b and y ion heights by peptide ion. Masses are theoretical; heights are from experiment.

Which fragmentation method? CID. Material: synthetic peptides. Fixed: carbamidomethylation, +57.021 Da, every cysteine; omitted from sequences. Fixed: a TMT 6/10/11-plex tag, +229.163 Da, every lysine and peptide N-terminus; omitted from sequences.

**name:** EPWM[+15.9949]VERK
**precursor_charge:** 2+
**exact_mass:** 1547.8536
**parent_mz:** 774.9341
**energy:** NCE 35
  359.21  0.50 [b1+]
  376.28  0.25 [y1+]
  532.38  0.50 [y2+]
  595.83  1.00 [y7++]
  1190.66  0.50 [y7+]

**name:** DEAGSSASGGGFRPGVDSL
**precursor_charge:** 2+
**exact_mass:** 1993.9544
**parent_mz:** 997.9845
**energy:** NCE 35
  345.20  0.08 [b1+]
  474.24  0.09 [b2+]
  545.28  0.05 [b3+]
  587.30  0.05 [y6+]
  602.30  0.04 [b4+]
  689.33  0.04 [b5+]
  704.84  0.11 [b13++]
  743.40  0.01 [y7+]
  776.36  0.05 [b6+]
  781.87  0.02 [b15++]
  831.41  0.05 [b16++]
  847.40  0.05 [b7+]
  888.92  1.00 [b17++]
  890.47  0.06 [y8+]
  932.44  0.07 [b18++]
  934.43  0.05 [b8+]
  947.49  0.02 [y9+]
  1004.52  0.01 [y10+]
  1048.47  0.03 [b10+]
  1061.54  0.04 [y11+]
  1105.50  0.03 [b11+]
  1148.57  0.06 [y12+]
  1219.61  0.05 [y13+]
  1252.56  0.04 [b12+]
  1306.64  0.05 [y14+]
  1393.67  0.03 [y15+]
  1408.67  0.05 [b13+]
  1450.69  0.07 [y16+]
  1521.73  0.08 [y17+]
  1650.77  0.06 [y18+]

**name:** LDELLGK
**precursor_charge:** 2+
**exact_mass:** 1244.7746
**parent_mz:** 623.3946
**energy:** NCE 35
  343.25  0.38 [b1+]
  376.28  0.22 [y1+]
  433.30  0.64 [y2+]
  458.28  1.00 [b2+]
  546.38  0.48 [y3+]
  587.32  0.65 [b3+]
  659.47  0.48 [y4+]
  700.41  0.40 [b4+]
  788.51  0.78 [y5+]
  813.49  0.41 [b5+]
  870.51  0.12 [b6+]
  903.53  0.57 [y6+]

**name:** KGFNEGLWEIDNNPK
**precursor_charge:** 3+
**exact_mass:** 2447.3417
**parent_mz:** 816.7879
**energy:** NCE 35
  376.28  0.23 [y1+]
  396.26  0.02 [b3++]
  408.72  0.01 [y5++]
  453.28  0.03 [b4++]
  465.27  0.02 [y6++]
  473.33  0.68 [y2+]
  517.81  0.10 [b5++]
  529.79  0.09 [y7++]
  546.32  0.15 [b6++]
  587.37  0.14 [y3+]
  602.86  0.37 [b7++]
  622.83  0.03 [y8++]
  644.45  0.03 [b2+]
  679.37  0.01 [y9++]
  695.90  0.21 [b8++]
  701.41  0.41 [y4+]
  707.88  0.02 [y10++]
  760.42  1.00 [b9++]
  772.40  0.05 [y11++]
  791.52  0.06 [b3+]
  829.42  0.02 [y12++]
  874.47  0.61 [b11++]
  902.96  0.01 [y13++]
  905.56  0.02 [b4+]
  929.53  0.16 [y6+]
  931.50  0.35 [b12++]
  988.52  0.62 [b13++]
  1034.60  0.05 [b5+]
  1037.04  0.03 [b14++]
  1058.57  0.12 [y7+]
  1091.62  0.03 [b6+]
  1204.71  0.12 [b7+]
  1244.65  0.05 [y8+]
  1390.79  0.02 [b8+]
  1414.75  0.03 [y10+]
  1519.83  0.02 [b9+]

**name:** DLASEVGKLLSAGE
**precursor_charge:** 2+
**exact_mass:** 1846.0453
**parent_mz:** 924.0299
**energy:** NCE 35
  345.20  0.17 [b1+]
  458.28  0.13 [b2+]
  529.32  0.17 [b3+]
  589.32  0.01 [y6+]
  616.35  0.17 [b4+]
  629.87  0.39 [b8++]
  686.42  0.74 [b9++]
  742.96  1.00 [b10++]
  745.39  0.29 [b5+]
  751.93  0.01 [y13++]
  786.47  0.44 [b11++]
  821.99  0.23 [b12++]
  844.46  0.21 [b6+]
  850.50  0.23 [b13++]
  901.48  0.07 [b7+]
  946.58  0.05 [y7+]
  1003.60  0.27 [y8+]
  1102.67  0.19 [y9+]
  1231.71  0.06 [y10+]
  1258.74  0.06 [b8+]
  1318.74  0.14 [y11+]
  1371.82  0.04 [b9+]
  1389.78  0.10 [y12+]
  1484.91  0.03 [b10+]
  1502.86  0.09 [y13+]

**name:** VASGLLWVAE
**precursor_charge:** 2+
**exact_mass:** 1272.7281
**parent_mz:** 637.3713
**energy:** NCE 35
  219.10  0.23 [y2+]
  318.17  0.31 [y3+]
  329.24  0.03 [b1+]
  400.28  0.06 [b2+]
  487.31  0.17 [b3+]
  504.25  0.31 [y4+]
  617.33  0.09 [y5+]
  657.41  0.14 [b5+]
  770.50  0.63 [b6+]
  787.43  0.60 [y7+]
  945.50  0.03 [y9+]
  956.58  1.00 [b7+]
  1055.65  0.63 [b8+]
  1126.68  0.06 [b9+]